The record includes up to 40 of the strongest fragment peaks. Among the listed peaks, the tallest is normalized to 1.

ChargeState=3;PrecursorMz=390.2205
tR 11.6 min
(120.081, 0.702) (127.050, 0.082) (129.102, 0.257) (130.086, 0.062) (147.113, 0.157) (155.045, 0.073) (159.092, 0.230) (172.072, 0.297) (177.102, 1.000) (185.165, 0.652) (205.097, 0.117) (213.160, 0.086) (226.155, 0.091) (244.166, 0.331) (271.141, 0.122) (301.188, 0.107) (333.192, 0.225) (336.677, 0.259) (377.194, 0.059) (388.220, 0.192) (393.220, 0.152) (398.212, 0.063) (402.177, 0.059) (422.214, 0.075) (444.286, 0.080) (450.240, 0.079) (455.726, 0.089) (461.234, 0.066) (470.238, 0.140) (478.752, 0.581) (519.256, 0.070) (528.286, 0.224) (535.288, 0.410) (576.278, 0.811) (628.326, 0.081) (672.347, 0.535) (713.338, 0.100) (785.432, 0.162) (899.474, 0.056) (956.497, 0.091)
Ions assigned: 147.113 (y1 +K), 244.166 (y2 +P), 301.188 (y3 +G), 388.220 (y4 +S), 535.288 (y5 +F), 672.347 (y6 +H), 336.677 (y6 2+), 785.432 (y7 +L), 393.220 (y7 2+), 899.474 (y8 +N), 450.240 (y8 2+), 956.497 (y9 +G), 478.752 (y9 2+), 528.286 (y10 2+ +V), 213.160 (b2 +LV), 129.102 (y1-H2O), 130.086 (y1-NH3), 226.155 (y2-H2O), 470.238 (y9-NH3 2+), 185.165 (a2), 172.072 (internal GN), 271.141 (internal VGN), 422.214 (internal GNLH), 120.081 (imm. F)
Interpretation: LVGNLHFSGPK [confident]
Modified residues: none
Chemical formula: C54H85N15O14
Intensity explained: 64%

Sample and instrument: Conditions of this sample: strain: H9c2. The digestion used trypsin. How were the ions fragmented? By HCD.